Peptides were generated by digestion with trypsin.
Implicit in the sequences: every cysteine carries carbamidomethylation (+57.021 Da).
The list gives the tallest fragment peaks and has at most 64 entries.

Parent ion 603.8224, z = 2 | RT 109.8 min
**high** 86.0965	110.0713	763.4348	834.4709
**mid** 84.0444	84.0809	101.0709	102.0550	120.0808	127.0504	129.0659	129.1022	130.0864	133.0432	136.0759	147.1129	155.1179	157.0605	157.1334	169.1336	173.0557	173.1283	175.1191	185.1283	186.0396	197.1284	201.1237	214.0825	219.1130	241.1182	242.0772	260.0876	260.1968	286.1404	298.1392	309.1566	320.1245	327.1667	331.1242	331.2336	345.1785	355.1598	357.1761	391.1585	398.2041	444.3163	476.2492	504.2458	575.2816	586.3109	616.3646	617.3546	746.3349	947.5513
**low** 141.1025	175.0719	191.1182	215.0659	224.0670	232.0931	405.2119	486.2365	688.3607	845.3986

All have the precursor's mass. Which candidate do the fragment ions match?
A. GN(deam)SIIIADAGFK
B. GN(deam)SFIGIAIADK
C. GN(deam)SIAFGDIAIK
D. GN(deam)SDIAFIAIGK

C. In terms of matched b and y ions, the counts are 5 for A, 4 for B, 10 for C and 4 for D.

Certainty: secure, 98%
Fragment ions:
84.08,imm. K-NH3
86.10,imm. L/I
120.08,imm. F
129.10,y1-H2O
130.09,y1-NH3
147.11,y1
157.13,int(IA-CO)
173.06,b2
173.13,int(SI-CO)
185.13,int(IA)
191.12,int(AF-CO)
201.12,int(SI)
219.11,int(AF)
232.09,a3
242.08,b3-H2O
260.09,b3
260.20,y2
286.14,int(GDI)
320.12,int(FGD)
331.23,y3
355.16,b4-H2O
357.18,int(GDIA)
391.16,int(AFGD)
444.32,y4
616.36,y6
763.43,y7
834.47,y8
947.55,y9